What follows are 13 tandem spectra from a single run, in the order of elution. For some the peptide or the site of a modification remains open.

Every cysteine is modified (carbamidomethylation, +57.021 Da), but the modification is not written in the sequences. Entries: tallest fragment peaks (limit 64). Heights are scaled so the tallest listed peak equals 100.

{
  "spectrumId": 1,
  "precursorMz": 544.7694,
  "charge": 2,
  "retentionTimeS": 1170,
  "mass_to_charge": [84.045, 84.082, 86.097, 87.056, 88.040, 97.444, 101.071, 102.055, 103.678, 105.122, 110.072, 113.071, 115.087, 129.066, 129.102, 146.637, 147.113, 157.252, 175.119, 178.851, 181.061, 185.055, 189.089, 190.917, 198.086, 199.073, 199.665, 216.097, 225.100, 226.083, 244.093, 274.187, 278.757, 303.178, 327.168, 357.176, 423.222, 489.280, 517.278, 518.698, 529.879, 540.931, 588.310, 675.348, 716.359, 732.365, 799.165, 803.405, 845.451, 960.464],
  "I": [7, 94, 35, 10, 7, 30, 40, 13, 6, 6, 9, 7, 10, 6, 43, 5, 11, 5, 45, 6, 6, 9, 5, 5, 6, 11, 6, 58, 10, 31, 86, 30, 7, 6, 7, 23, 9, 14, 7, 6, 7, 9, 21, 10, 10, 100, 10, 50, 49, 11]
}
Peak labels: 84.045 (immonium E-H2O) | 84.082 (immonium K-NH3) | 86.097 (immonium L/I) | 87.056 (a1) | 102.055 (immonium E) | 129.102 (y1-H2O) | 147.113 (y1) | 216.097 (a2) | 226.083 (b2-H2O) | 244.093 (b2) | 357.176 (b3) | 423.222 (y8++) | 489.280 (y4) | 675.348 (y6) | 732.365 (y7) | 845.451 (y8)
Candidate sequences:
1. NEIGGEGERK: 98%
Mass error: -1.4 ppm | Bonds covered: 5 of 9 | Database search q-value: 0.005

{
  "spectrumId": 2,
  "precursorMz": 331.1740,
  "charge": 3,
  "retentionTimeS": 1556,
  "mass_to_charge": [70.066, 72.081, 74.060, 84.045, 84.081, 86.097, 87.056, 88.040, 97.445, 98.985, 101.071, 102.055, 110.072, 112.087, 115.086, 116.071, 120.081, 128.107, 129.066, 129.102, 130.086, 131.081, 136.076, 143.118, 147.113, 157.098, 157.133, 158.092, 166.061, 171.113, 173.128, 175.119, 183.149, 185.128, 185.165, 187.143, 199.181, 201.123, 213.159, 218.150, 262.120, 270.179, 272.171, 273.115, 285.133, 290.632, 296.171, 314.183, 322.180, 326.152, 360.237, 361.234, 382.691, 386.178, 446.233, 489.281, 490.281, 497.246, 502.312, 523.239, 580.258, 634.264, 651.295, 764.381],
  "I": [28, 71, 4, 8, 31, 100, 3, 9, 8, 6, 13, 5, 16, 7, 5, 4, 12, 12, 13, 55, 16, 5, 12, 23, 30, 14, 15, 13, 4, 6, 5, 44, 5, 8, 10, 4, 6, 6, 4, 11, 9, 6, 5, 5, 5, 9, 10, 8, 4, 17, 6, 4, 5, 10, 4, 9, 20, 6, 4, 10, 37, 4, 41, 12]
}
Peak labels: 74.060 (y1++) | 84.045 (immonium E-H2O) | 84.081 (immonium K-NH3) | 86.097 (immonium L/I) | 87.056 (immonium N) | 102.055 (immonium E) | 129.102 (y1-H2O) | 130.086 (y1-NH3) | 147.113 (y1) | 326.152 (y6++) | 382.691 (y7++) | 634.264 (y6-NH3) | 651.295 (y6) | 764.381 (y7)
Candidate sequences:
1. LNLESSNSK: 70%

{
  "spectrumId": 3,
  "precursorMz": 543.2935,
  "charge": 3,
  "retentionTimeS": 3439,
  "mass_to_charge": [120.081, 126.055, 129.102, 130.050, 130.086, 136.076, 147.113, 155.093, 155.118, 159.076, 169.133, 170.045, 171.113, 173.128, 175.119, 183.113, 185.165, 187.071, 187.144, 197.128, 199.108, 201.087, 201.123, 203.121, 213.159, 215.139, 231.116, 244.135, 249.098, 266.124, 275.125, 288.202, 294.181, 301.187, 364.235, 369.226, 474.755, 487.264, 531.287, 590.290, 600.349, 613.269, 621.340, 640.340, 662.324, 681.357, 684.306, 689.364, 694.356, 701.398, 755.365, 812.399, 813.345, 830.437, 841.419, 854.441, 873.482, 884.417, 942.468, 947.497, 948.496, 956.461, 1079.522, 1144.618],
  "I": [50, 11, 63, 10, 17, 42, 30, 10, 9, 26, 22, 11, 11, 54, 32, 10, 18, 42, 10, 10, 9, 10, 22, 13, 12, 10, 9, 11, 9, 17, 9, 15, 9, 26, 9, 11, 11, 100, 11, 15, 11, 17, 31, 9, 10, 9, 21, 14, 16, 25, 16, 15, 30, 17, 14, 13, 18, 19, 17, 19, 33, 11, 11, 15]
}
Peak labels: 175.119 (y1) | 199.108 (b2-NH3) | 244.135 (y4++) | 487.264 (y4) | 600.349 (y5) | 681.357 (b7-H2O) | 701.398 (y6) | 830.437 (y7)
Candidate sequences:
1. SKTPTPSVETLPQSR: 90%
Mass error: +0.6 ppm | Bonds covered: 5 of 14 | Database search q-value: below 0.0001

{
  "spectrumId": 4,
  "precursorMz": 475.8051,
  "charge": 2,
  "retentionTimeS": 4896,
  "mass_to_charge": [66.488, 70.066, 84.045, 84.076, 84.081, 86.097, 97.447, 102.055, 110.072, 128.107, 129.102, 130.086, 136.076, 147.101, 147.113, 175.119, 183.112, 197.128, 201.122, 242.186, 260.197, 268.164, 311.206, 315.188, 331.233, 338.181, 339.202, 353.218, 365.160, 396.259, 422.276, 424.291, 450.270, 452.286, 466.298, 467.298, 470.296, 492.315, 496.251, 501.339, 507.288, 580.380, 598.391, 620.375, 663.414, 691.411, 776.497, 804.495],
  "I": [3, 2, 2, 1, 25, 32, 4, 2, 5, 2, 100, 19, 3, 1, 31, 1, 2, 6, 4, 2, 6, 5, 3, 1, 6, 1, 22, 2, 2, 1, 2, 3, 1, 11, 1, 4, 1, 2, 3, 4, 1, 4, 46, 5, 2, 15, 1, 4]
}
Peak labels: 70.066 (immonium P) | 84.045 (a1) | 84.081 (immonium K-NH3) | 86.097 (immonium L/I) | 129.102 (y1-H2O) | 130.086 (y1-NH3) | 147.113 (y1) | 197.128 (a2) | 242.186 (y2-H2O) | 260.197 (y2) | 268.164 (internal PGL) | 331.233 (y3) | 339.202 (internal PGLA) | 353.218 (b3) | 396.259 (internal LKPG) | 422.276 (a4) | 450.270 (b4) | 452.286 (internal PGLAI) | 501.339 (y5) | 507.288 (b5) | 598.391 (y6) | 620.375 (b6) | 663.414 (a7) | 691.411 (b7) | 776.497 (a8) | 804.495 (b8)
Candidate sequences:
1. (-17.03)-QLKPGLAIK: 99%
Mass error: -0.4 ppm | Bonds covered: 6 of 8 | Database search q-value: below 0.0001

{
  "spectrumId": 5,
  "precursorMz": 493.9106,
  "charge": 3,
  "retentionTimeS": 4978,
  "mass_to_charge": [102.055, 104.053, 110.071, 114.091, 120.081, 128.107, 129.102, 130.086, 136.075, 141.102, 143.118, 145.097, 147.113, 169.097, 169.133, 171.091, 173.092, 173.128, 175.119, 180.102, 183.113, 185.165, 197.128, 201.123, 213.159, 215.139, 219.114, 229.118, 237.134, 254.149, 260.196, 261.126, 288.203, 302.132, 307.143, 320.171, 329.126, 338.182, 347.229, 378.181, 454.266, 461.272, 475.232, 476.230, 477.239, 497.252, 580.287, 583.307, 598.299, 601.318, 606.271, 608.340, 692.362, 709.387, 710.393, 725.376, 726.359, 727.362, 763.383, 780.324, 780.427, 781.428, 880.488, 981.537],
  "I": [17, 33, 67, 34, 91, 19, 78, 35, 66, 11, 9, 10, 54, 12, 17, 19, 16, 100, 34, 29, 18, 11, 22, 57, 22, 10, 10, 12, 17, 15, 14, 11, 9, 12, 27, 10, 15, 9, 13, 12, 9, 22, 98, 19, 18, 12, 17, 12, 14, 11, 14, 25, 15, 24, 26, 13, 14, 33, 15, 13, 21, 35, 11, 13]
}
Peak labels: 102.055 (immonium E) | 104.053 (immonium M) | 129.102 (y1-H2O) | 130.086 (y1-NH3) | 147.113 (y1) | 173.128 (a2) | 183.113 (b2-H2O) | 201.123 (b2) | 302.132 (internal TAE) | 307.143 (y2) | 329.126 (internal PAC) | 378.181 (y3) | 454.266 (b5-H2O) | 475.232 (y4) | 583.307 (b6-H2O) | 601.318 (b6) | 606.271 (y5)
Candidate sequences:
1. SIVTAEVSSMPACK: 99%
Mass error: -0.6 ppm | Bonds covered: 7 of 13 | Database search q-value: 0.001

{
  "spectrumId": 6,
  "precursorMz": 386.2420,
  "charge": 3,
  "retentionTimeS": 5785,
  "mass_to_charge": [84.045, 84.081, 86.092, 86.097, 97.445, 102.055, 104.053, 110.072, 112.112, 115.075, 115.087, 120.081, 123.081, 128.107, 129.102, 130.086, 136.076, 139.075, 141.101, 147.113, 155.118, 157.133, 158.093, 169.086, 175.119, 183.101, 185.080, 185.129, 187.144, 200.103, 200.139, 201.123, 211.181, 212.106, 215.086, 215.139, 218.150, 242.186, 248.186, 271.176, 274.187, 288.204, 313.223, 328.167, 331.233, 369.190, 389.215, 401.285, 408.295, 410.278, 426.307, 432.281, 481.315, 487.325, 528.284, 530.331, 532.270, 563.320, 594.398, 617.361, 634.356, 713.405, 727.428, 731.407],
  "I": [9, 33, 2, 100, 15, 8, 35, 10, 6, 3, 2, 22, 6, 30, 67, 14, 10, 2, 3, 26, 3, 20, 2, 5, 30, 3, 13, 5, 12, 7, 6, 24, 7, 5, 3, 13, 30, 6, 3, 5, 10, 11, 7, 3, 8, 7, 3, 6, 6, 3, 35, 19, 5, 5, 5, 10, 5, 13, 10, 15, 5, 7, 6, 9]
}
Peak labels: 84.081 (immonium K-NH3) | 86.097 (immonium L/I) | 104.053 (immonium M) | 129.102 (y1-H2O) | 130.086 (y1-NH3) | 147.113 (y1) | 157.133 (a2) | 185.129 (b2) | 187.144 (internal TI-CO) | 200.139 (y2-H2O) | 201.123 (y2-NH3) | 215.139 (internal TI) | 218.150 (y2) | 242.186 (internal LK) | 313.223 (b3) | 331.233 (y3) | 408.295 (b4-H2O) | 410.278 (internal KIPA) | 426.307 (b4) | 432.281 (y4) | 563.320 (y5) | 594.398 (b6) | 634.356 (y6) | 713.405 (y7-H2O) | 731.407 (y7)
Candidate sequences:
1. ALKIPAMTIAK: 99%
Mass error: -0.7 ppm | Bonds covered: 9 of 10 | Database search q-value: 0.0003

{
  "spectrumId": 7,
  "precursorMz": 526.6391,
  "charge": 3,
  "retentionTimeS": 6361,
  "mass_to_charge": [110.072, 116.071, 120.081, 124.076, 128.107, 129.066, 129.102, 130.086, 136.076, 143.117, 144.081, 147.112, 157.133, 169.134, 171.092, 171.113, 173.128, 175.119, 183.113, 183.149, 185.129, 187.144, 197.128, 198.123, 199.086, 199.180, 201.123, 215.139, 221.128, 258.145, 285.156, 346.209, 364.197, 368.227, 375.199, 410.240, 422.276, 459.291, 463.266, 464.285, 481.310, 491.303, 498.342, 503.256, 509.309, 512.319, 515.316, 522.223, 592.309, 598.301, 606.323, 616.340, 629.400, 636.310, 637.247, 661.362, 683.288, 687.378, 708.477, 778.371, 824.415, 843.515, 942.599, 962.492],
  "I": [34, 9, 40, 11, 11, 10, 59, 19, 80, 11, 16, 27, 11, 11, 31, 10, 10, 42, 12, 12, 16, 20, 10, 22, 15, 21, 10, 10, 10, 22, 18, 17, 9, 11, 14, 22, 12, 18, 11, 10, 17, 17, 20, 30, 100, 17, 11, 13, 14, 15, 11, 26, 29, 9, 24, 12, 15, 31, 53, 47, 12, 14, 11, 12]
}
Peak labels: 110.072 (immonium H) | 129.102 (y1-H2O) | 130.086 (y1-NH3) | 147.112 (y1) | 258.145 (y2-NH3) | 346.209 (y3) | 422.276 (y8++) | 459.291 (y4) | 629.400 (y6) | 636.310 (b6) | 942.599 (y9)
Candidate sequences:
1. LNDGHVVTLGLLAQK: 90%
Mass error: +1.1 ppm | Bonds covered: 6 of 14 | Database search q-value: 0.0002

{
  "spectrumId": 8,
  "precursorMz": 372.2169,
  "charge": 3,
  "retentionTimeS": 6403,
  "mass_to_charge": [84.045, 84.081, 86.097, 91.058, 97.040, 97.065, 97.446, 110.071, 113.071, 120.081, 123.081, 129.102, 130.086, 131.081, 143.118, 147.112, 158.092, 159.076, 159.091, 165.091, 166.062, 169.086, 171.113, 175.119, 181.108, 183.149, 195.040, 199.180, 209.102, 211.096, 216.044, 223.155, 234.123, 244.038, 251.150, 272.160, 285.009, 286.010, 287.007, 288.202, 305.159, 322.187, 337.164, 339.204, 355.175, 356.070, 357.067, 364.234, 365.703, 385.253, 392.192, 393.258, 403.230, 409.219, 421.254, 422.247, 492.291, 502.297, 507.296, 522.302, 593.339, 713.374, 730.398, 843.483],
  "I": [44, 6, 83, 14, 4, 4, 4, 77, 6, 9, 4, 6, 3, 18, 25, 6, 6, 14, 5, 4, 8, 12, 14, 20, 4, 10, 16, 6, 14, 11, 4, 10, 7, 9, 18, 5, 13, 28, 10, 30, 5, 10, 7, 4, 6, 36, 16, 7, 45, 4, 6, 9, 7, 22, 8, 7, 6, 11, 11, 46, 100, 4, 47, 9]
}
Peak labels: 86.097 (immonium L/I) | 110.071 (immonium H) | 120.081 (immonium F) | 131.081 (a2) | 143.118 (internal GL-CO) | 158.092 (y1-NH3) | 159.076 (b2) | 171.113 (internal GL) | 175.119 (y1) | 181.108 (internal HA-CO) | 209.102 (internal HA) | 223.155 (internal LH-CO) | 251.150 (internal LH) | 272.160 (b3) | 305.159 (y2-NH3) | 322.187 (y2) | 364.234 (internal LLH) | 365.703 (y6++) | 392.192 (y3-NH3) | 409.219 (y3) | 421.254 (internal GLLH) | 422.247 (y7++) | 507.296 (y9++) | 522.302 (b5) | 593.339 (b6) | 713.374 (y6-NH3) | 730.398 (y6) | 843.483 (y7)
Candidate sequences:
1. TGLLHALSFR: 99%
Mass error: -0.5 ppm | Bonds covered: 9 of 9 | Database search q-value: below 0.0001

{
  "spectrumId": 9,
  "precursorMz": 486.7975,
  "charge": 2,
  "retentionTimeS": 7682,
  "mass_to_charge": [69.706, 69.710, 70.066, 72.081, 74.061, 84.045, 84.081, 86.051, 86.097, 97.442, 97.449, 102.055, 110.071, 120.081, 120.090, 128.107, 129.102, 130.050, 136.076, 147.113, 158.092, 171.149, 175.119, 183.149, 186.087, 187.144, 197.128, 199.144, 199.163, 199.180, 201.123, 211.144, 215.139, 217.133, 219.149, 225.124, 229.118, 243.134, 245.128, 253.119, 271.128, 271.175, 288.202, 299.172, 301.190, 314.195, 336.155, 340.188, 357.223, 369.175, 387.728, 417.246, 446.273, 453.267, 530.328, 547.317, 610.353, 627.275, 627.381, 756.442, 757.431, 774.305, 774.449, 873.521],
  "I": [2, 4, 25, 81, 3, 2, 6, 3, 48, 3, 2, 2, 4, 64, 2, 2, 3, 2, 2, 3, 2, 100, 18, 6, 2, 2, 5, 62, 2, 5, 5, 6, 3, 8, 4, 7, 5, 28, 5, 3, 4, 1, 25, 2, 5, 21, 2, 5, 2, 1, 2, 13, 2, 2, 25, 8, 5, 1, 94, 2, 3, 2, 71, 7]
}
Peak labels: 70.066 (immonium P) | 72.081 (immonium V) | 84.045 (immonium E-H2O) | 86.097 (immonium L/I) | 102.055 (immonium E) | 120.081 (immonium F) | 158.092 (y1-NH3) | 171.149 (a2) | 175.119 (y1) | 183.149 (internal PL-CO) | 199.144 (b2) | 211.144 (internal PL) | 215.139 (internal LE-CO) | 217.133 (internal FP-CO) | 225.124 (internal LE-H2O) | 243.134 (internal LE) | 245.128 (internal FP) | 271.175 (y2-NH3) | 288.202 (y2) | 314.195 (y5++) | 340.188 (internal PLE) | 387.728 (y6++) | 417.246 (y3) | 453.267 (internal PLEL) | 530.328 (y4) | 610.353 (y5-NH3) | 627.381 (y5) | 756.442 (y6-H2O) | 774.449 (y6) | 873.521 (y7)
Candidate sequences:
1. VVFPLELR: 99%
Mass error: +0.0 ppm | Bonds covered: 7 of 7 | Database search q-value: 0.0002

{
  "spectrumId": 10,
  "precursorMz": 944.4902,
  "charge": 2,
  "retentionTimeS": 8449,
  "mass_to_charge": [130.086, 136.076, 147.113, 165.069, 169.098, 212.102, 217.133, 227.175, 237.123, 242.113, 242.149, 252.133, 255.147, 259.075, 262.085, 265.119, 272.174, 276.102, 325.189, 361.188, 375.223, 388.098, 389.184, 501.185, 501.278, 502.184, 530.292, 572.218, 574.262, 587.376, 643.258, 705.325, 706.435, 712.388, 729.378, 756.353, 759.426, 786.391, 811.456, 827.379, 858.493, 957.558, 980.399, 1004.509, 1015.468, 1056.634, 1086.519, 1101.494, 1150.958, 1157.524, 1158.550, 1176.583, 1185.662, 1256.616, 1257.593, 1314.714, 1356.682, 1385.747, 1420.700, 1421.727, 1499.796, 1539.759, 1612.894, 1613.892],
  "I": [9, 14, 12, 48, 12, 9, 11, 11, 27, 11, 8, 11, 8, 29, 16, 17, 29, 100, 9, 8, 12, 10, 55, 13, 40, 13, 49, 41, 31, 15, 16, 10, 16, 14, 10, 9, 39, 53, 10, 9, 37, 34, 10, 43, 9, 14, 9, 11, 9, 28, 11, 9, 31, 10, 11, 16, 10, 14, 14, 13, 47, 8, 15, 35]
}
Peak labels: 130.086 (y1-NH3) | 147.113 (y1) | 212.102 (b2-CH4SO) | 259.075 (b2-NH3) | 276.102 (b2) | 325.189 (b3-CH4SO) | 361.188 (a3) | 375.223 (y3) | 389.184 (b3) | 574.262 (b5) | 587.376 (y5) | 759.426 (y7) | 858.493 (y8) | 957.558 (y9) | 1056.634 (y10) | 1185.662 (y11) | 1314.714 (y12) | 1385.747 (y13) | 1499.796 (y14) | 1612.894 (y15)
Candidate sequences:
1. M(+15.99)QINAEEVVVGDLVEVK: 99%
Mass error: -0.0 ppm | Bonds covered: 12 of 16 | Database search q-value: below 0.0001

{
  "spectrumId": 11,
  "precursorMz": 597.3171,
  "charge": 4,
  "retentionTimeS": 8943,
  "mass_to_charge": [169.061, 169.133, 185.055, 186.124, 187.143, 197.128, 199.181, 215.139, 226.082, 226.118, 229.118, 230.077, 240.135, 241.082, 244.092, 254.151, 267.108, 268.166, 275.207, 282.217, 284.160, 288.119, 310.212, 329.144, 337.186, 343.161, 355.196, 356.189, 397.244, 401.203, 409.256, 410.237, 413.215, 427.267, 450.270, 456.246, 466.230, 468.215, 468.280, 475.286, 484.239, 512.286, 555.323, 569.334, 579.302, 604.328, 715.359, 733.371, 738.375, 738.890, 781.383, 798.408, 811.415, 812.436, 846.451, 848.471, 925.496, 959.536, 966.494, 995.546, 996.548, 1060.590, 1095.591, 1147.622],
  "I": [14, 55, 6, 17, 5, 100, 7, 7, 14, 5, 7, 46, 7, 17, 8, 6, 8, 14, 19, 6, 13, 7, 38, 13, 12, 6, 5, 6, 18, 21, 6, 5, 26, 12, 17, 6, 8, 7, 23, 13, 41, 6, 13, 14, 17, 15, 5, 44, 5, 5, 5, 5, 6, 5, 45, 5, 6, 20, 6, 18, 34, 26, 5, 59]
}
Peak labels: 169.061 (b2-NH3) | 275.207 (y2) | 329.144 (internal DNV) | 343.161 (internal LDN) | 356.189 (internal LQN) | 409.256 (b4-H2O) | 410.237 (b4-NH3) | 427.267 (b4) | 456.246 (b8++) | 475.286 (y4) | 555.323 (b5) | 604.328 (y5) | 715.359 (y6-H2O) | 733.371 (y6) | 738.375 (y13++) | 781.383 (b7-NH3) | 798.408 (b7) | 846.451 (y7) | 959.536 (y8) | 1060.590 (y9) | 1147.622 (y10)
Candidate sequences:
1. ANKLQNELDNVSTLLEEAEKK: 99%
Mass error: +0.2 ppm | Bonds covered: 12 of 20 | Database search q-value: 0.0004

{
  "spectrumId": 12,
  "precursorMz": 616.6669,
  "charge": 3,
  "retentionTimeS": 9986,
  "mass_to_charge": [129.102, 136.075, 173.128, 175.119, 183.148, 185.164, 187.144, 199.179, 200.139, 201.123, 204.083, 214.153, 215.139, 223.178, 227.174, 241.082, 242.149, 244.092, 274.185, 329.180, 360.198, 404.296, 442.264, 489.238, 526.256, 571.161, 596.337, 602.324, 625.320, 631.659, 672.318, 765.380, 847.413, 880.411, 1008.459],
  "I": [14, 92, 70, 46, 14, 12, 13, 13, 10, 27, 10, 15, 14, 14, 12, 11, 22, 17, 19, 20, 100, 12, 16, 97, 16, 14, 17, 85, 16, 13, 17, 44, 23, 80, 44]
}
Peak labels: 136.075 (immonium Y) | 173.128 (a2) | 175.119 (y1) | 187.144 (internal TL-CO) | 199.179 (internal LL-CO) | 201.123 (b2) | 214.153 (internal LQ-CO) | 215.139 (internal TL) | 227.174 (internal LL) | 242.149 (internal LQ) | 244.092 (internal QD) | 329.180 (b3) | 360.198 (y4) | 442.264 (b4) | 489.238 (y5) | 596.337 (b6-H2O) | 602.324 (y6) | 765.380 (y7) | 880.411 (y8) | 1008.459 (y9)
Candidate sequences:
1. SLQIATLLQDYLEGAGR: 99%
Mass error: -0.0 ppm | Bonds covered: 10 of 16 | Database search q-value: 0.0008

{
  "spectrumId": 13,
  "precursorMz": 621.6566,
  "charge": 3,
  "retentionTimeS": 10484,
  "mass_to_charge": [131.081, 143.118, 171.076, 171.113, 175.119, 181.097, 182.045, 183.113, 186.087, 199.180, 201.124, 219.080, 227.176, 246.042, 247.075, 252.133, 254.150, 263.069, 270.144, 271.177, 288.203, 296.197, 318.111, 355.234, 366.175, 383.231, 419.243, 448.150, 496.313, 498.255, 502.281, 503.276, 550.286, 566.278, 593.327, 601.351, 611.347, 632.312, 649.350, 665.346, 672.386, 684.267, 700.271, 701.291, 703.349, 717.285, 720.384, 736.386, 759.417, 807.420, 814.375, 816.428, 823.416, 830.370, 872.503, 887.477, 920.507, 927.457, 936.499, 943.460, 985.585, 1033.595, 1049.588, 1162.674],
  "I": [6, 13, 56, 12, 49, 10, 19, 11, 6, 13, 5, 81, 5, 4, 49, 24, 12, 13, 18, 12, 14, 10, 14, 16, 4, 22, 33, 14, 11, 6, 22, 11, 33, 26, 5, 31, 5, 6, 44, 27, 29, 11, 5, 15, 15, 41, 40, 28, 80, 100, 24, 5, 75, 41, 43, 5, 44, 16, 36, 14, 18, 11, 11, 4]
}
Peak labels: 175.119 (y1) | 219.080 (a2) | 247.075 (b2) | 252.133 (internal PTA-H2O) | 270.144 (internal PTA) | 271.177 (y2-NH3) | 288.203 (y2) | 318.111 (b3) | 383.231 (internal PTAL) | 419.243 (y3) | 496.313 (internal PTALL) | 502.281 (y4-CH4SO) | 566.278 (y4) | 601.351 (y5-CH4SO) | 665.346 (y5) | 672.386 (y6-CH4SO) | 684.267 (b7-NH3) | 701.291 (b7) | 736.386 (y6) | 759.417 (y7-CH4SO) | 814.375 (b8) | 823.416 (y7) | 872.503 (y8-CH4SO) | 927.457 (b9) | 936.499 (y8) | 985.585 (y9-CH4SO) | 1049.588 (y9) | 1162.674 (y10)
Candidate sequences:
1. DMANPTALLLSAVM(+15.99)MLR: 80%
2. DM(+15.99)ANPTALLLSAVMMLR: 15%

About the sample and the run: The analysed material came from Mus musculus. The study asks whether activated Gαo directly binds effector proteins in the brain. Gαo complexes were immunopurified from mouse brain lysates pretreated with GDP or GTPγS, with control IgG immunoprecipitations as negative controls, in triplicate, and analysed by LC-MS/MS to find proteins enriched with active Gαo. Recorded for this sample: material: whole brain lysate immunoprecipitate; treatment: anti-Gαo IP, GDP; dose: 100 µM nucleotide; extract: gel plug in-gel tryptic digest. The protein sample was treated with trypsin for digestion. MS2 spectra: HCD, acquired on Q Exactive Plus.